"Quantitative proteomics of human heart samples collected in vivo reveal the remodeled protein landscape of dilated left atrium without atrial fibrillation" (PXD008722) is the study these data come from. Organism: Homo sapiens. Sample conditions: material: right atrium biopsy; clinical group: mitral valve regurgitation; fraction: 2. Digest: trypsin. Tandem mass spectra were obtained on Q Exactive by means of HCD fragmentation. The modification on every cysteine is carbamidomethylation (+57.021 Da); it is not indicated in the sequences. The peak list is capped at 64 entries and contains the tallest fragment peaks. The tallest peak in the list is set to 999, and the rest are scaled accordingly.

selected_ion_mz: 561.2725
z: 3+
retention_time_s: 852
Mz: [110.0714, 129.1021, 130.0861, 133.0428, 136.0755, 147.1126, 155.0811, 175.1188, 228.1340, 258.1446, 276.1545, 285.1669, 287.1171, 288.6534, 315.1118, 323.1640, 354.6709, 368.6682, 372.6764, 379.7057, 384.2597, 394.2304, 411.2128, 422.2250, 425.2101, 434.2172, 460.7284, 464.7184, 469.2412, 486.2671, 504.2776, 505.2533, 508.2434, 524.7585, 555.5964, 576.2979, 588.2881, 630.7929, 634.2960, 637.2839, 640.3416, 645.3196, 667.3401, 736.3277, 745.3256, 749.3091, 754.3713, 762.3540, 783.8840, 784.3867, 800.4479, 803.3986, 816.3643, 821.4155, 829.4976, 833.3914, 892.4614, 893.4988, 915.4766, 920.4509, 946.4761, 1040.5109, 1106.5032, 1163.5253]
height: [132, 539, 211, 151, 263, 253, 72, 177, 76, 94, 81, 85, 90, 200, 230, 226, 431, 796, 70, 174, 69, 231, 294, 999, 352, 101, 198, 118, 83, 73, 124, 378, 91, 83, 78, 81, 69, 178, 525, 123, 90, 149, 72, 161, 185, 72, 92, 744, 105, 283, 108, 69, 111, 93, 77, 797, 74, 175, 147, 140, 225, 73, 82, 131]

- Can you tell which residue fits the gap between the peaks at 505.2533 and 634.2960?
  For a gap of 129.0427, the match is glutamate (E), with residue mass 129.0426.

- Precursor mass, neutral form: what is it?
  Result 1680.796 Da; calc: (m/z − 1.00728) × 3.

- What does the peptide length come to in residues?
  It has 14 residues.

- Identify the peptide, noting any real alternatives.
  1. RQHPGCLAQEACVR - 99%

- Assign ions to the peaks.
  immonium H = 110.0714, immonium C(cam) = 133.0428, int PG = 155.0811, y1 = 175.1188, b2 = 285.1669, b5(2+) = 288.6534, int PGC = 315.1118, b6(2+) = 368.6682, y6-H2O(2+) = 372.6764, a3 = 394.2304, b3 = 422.2250, b7(2+) = 425.2101, y3 = 434.2172, b8(2+) = 460.7284, y4 = 505.2533, b9(2+) = 524.7585, parent-NH3(3+) = 555.5964, b5 = 576.2979, y11(2+) = 630.7929, y5 = 634.2960, b6 = 736.3277, y6-NH3 = 745.3256, y6 = 762.3540, y7-NH3 = 816.3643, y7 = 833.3914, b8 = 920.4509, y8 = 946.4761, y9 = 1106.5032, y10 = 1163.5253

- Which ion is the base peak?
  m/z 422.2250, ion b3, the first 3 residues (RQH), charge 1+.

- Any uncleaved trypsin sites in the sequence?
  1 in total, after R1.